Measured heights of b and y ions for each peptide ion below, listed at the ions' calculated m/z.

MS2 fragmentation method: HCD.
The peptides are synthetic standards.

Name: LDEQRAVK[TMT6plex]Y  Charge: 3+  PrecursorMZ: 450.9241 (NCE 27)
182.081 2 y1
229.118 5 b2
433.276 2 y5++
497.306 12 y6++
539.339 10 y2
561.827 46 y7++
585.346 7 b8++
619.341 100 y8++
638.407 1 y3
709.445 2 y4
713.358 2 b6

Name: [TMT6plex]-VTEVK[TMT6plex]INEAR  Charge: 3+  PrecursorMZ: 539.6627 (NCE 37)
175.119 83 y1
246.156 71 y2
329.239 27 b1
375.199 5 y3
430.286 10 b2
480.295 6 y6++
489.242 9 y4
508.331 82 b5++
529.830 28 y7++
559.329 33 b3
564.873 34 b6++
594.351 10 y8++
602.326 12 y5
621.895 48 b7++
644.875 60 y9++
658.397 13 b4
686.416 100 b8++
721.935 52 b9++
959.584 4 y6
1058.652 2 y7
1187.695 4 y8
1288.742 9 y9

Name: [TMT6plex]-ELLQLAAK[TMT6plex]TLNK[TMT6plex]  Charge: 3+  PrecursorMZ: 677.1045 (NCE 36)
359.213 100 b1
376.276 65 y1
472.297 89 b2
490.319 60 y2
531.358 38 y5++
566.876 65 y6++
585.381 74 b3
602.395 95 y7++
603.403 54 y3
658.937 61 y8++
663.431 95 b8++
704.450 96 y4
713.440 95 b4
713.955 63 b9++
722.966 82 y9++
770.497 39 b10++
779.508 91 y10++
826.524 65 b5
827.519 71 b11++
836.050 90 y11++
897.561 55 b6
968.598 30 b7
1061.708 17 y5
1132.745 28 y6
1203.782 23 y7
1316.867 11 y8

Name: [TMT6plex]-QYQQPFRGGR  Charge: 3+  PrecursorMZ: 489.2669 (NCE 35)
120.081 5 Imm-F
175.119 39 y1
223.135 2 y4++
232.140 2 y2
289.162 39 y3
345.196 24 y6++
358.229 90 b1
409.225 10 y7++
473.254 17 y8++
521.292 100 b2
554.786 54 y9++
589.319 12 b7++
592.331 2 y5
646.341 37 b9++
649.351 85 b3
689.384 20 y6
777.409 34 b4

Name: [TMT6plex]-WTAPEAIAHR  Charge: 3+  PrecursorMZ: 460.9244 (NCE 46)
156.593 4 y2++
175.119 85 y1
192.111 2 y3++
312.178 18 y2
383.215 45 y3
416.250 76 b1
496.299 22 y4
517.297 100 b2
567.336 34 y5
588.334 64 b3
685.387 1 b4
696.379 17 y6
793.432 5 y7
814.430 10 b5
885.467 2 b6

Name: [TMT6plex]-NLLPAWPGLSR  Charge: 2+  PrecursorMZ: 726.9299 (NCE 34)
175.119 18 y1
262.151 3 y2
344.213 41 b1
432.257 2 y4
442.243 1 y8++
457.297 70 b2
529.309 20 y5
570.381 100 b3
667.434 2 b4
715.389 7 y6
738.471 25 b5
786.426 4 y7
883.478 96 y8
924.550 19 b6
996.562 21 y9
1078.625 2 b8
1109.647 10 y10
1278.741 2 b10

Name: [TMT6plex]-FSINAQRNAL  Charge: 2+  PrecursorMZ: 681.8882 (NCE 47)
132.102 7 y1
203.139 5 y2
377.239 50 b1
464.271 100 b2
473.283 11 y4
523.801 7 b7++
577.355 54 b3
580.822 2 b8++
601.342 5 y5
672.379 9 y6
691.398 84 b4
762.435 27 b5
786.422 10 y7
890.493 10 b6
899.506 4 y8
986.538 9 y9

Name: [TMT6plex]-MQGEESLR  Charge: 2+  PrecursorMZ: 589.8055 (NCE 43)
175.119 100 y1
288.203 11 y2
361.211 34 b1
375.235 35 y3
489.269 19 b2
504.278 18 y4
546.291 18 b3
633.320 2 y5
675.333 29 b4
690.342 9 y6
804.376 24 b5
818.400 8 y7
891.408 16 b6

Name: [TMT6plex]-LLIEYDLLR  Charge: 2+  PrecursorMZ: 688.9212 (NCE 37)
175.119 66 y1
288.203 6 y2
343.254 48 b1
401.287 92 y3
456.338 43 b2
516.314 4 y4
569.422 31 b3
679.377 25 y5
698.465 45 b4
808.420 15 y6
861.528 8 b5
921.504 25 y7
976.555 100 b6
1034.588 42 y8
1089.639 23 b7
1202.723 11 b8

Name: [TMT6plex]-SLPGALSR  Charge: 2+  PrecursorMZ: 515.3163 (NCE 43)
175.119 89 y1
262.151 15 y2
300.677 3 y6++
317.202 100 b1
357.219 1 y7++
375.235 6 y3
430.286 83 b2
446.272 6 y4
503.294 10 y5
527.339 3 b3
584.361 71 b4
600.346 70 y6
655.398 90 b5
713.430 16 y7
768.482 13 b6

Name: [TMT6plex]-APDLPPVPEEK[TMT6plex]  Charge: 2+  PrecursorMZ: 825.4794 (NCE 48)
301.207 61 b1
376.276 22 y1
398.260 5 b2
505.318 18 y2
512.797 1 y7++
513.287 100 b3
626.371 13 b4
634.361 6 y3
723.424 3 b5
731.414 47 y4
820.477 1 b6
830.482 3 y5
927.535 4 y6
1024.588 3 y7